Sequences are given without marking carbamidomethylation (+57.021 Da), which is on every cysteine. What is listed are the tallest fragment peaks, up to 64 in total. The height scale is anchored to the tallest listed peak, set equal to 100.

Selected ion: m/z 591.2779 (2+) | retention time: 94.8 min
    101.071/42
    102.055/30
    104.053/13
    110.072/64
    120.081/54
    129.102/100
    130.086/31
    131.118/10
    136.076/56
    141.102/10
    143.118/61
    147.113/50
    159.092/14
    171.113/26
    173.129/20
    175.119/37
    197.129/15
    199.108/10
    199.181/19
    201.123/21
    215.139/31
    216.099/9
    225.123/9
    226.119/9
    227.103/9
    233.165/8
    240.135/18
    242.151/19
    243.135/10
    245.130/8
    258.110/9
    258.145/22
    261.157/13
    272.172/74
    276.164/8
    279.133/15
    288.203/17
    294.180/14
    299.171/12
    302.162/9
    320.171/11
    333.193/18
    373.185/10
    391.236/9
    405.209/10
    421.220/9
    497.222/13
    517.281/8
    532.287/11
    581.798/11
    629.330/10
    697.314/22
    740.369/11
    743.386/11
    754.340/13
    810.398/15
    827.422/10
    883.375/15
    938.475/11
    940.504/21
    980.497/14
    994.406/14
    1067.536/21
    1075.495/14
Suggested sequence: GLQEYEEWK
Conf.: near certain, 99%
Other contenders: none found
Elemental formula: C54H76N12O18
Precursor error: +1.0 ppm
Explained intensity: 38%
Cleavages seen: 5 of 8
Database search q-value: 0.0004
Protein: Nitric oxide synthase 1 (NOS1, P29475)
Position in protein: 1136-1144
Precursor neutral mass: 1180.541 Da
Residues whose order the peaks leave open: G1-L2, Y5-E7
Annotation: 101.071: imm. Q; 102.055: imm. E; 129.102: y(1)-H2O; 130.086: y(1)-NH3; 136.076: imm. Y; 143.118: a(2); 147.113: y(1); 159.092: imm. W; 171.113: b(2); 299.171: b(3); 333.193: y(2); 497.222: y(7)-H2O^2; 754.340: y(5); 883.375: y(6); 994.406: y(7)-NH3

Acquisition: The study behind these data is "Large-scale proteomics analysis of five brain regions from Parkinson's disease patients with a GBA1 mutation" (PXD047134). Species of origin: Homo sapiens. Sample details: material: brain tissue; clinical group: idiopathic Parkinson's disease. Digestion of the proteins employed trypsin. Spectra were recorded on Q Exactive HF using HCD fragmentation.